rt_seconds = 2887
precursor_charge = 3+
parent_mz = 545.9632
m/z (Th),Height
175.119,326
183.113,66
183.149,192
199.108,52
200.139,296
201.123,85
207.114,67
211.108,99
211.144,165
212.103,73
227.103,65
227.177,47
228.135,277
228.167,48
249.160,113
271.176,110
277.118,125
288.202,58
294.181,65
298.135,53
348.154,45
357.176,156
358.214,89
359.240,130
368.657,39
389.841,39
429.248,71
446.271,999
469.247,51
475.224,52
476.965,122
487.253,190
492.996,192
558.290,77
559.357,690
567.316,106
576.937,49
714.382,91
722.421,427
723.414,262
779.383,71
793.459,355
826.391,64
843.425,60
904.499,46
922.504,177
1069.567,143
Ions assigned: [(175.119, "y1 +R"), (288.202, "y2 +L"), (359.240, "y3 +A"), (446.271, "y4 +S"), (559.357, "y5 +I"), (722.421, "y6 +Y"), (793.459, "y7 +A"), (922.504, "y8 +E"), (1069.567, "y9 +F"), (228.135, "b2 +NL"), (357.176, "b3 +E"), (567.316, "b5 +PL"), (714.382, "b6 +F"), (843.425, "b7 +E"), (271.176, "y2-NH3"), (429.248, "y4-NH3"), (904.499, "y8-H2O"), (211.108, "b2-NH3"), (826.391, "b7-NH3"), (200.139, "a2"), (183.113, "internal IS-H2O"), (183.149, "internal PL-CO"), (199.108, "internal EP-CO"), (201.123, "internal IS"), (211.144, "internal PL"), (227.103, "internal EP"), (277.118, "internal FE"), (348.154, "internal FEA"), (358.214, "internal PLF"), (487.253, "internal EPLF"), (558.290, "internal PLFEA")]
First choice: NLEPLFEAYISALR
Estimated confidence: confident
Modifications: none | Elemental formula: C76H118N18O22 | Calculated mass: 1634.8668 Da | Matched intensity: 81% | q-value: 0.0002 | From protein: Keratin 4 (KRT4, M3Y5M4) | Precursor neutral mass: 1634.868 Da | Residues whose order the peaks leave open: N1-L2, P4-L5

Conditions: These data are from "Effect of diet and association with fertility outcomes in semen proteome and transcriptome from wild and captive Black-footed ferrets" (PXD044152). Source organism: Mustela nigripes. The proteins underwent trypsin digestion.